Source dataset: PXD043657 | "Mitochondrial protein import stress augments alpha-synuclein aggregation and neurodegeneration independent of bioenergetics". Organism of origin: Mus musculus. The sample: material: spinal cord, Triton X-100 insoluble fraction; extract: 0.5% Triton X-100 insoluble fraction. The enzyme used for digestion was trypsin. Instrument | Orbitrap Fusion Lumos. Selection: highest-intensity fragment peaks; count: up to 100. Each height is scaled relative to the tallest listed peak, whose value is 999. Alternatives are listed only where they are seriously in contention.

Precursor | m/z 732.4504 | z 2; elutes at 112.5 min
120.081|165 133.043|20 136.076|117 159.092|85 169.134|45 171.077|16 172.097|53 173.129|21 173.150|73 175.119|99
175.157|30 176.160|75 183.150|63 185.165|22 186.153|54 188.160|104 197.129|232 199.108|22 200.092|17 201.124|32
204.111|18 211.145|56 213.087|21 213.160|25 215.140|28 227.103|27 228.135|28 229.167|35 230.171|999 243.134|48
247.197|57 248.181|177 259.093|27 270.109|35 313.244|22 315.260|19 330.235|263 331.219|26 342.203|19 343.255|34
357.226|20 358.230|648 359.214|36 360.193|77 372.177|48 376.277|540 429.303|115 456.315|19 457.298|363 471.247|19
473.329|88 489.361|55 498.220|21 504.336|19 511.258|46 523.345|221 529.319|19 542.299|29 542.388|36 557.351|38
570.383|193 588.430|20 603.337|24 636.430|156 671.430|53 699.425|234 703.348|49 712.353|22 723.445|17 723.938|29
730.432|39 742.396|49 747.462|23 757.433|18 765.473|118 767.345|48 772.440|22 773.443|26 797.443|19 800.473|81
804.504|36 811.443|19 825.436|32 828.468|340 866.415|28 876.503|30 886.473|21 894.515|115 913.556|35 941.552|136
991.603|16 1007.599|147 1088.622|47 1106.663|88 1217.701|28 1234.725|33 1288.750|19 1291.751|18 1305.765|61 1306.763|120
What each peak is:
| m/z | ion |
|---|---|
| 120.081 | immonium F |
| 185.165 | int. VL-28 |
| 213.160 | int. VL |
| 215.140 | int. LE-28 |
| 230.171 | intact tag |
| 243.134 | int. LE |
| 259.093 | int. EE |
| 330.235 | a1 |
| 342.203 | int. VLE |
| 358.230 | b1 |
| 372.177 | int. LEE |
| 376.277 | y1 |
| 429.303 | a2 |
| 457.298 | b2 |
| 471.247 | int. VLEE |
| 523.345 | y2 |
| 542.388 | a3 |
| 570.383 | b3 |
| 636.430 | y3 |
| 671.430 | a4 |
| 699.425 | b4 |
| 723.445 | p-18(2+) |
| 723.938 | p-17(2+) |
| 747.462 | y4-18 |
| 765.473 | y4 |
| 800.473 | a5 |
| 811.443 | b5-17 |
| 828.468 | b5 |
| 876.503 | y5-18 |
| 894.515 | y5 |
| 913.556 | a6 |
| 941.552 | b6 |
| 1007.599 | y6 |
| 1088.622 | b7 |
| 1106.663 | y7 |
Putative peptide: [+229.1629]-QVLEELFK[+229.1629] (secure, 99%)
Modified residues: a TMT 6/10/11-plex tag on the N-terminus and a TMT 6/10/11-plex tag on K8
Chemical formula: C63[13C]8H116N12[15N]2O18
Error: +4.2 ppm
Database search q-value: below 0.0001
Source protein: WD repeat and FYVE domain-containing protein 3 (Wdfy3, Q6VNB8)
Residues: 2212-2219
Taxon: Mus musculus
Measured neutral mass: 1462.886 Da
Order not fixed by the main ion series: none